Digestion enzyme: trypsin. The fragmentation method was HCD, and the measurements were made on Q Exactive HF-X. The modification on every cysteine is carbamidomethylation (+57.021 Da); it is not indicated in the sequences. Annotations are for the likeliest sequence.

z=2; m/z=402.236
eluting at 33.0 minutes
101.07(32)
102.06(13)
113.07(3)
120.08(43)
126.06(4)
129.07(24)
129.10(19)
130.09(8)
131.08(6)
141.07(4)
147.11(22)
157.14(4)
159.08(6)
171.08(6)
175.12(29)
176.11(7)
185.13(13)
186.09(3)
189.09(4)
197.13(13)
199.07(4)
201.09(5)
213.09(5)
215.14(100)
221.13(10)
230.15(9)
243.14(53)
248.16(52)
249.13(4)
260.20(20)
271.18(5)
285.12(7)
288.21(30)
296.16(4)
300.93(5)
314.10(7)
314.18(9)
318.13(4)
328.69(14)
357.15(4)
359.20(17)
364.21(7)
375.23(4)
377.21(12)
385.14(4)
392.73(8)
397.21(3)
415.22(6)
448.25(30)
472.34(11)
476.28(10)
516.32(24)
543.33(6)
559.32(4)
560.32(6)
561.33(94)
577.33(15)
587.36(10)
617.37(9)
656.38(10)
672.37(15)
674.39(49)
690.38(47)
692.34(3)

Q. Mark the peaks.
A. 147.11 -> y1 +K | 248.16 -> y2 +T | 377.21 -> y3 +E | 448.25 -> y4 +A | 561.33 -> y5 +L | 690.38 -> y6 +E | 243.14 -> b2 +LE | 129.10 -> y1-H2O | 130.09 -> y1-NH3 | 230.15 -> y2-H2O | 359.20 -> y3-H2O | 543.33 -> y5-H2O | 672.37 -> y6-H2O | 215.14 -> a2 | 157.14 -> internal LA-CO | 185.13 -> internal LA | 201.09 -> internal AE | 296.16 -> internal ELA-H2O | 314.18 -> internal ELA | 415.22 -> internal LAET | 102.06 -> Imm-E

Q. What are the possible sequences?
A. LELAETK (confidence 0.99)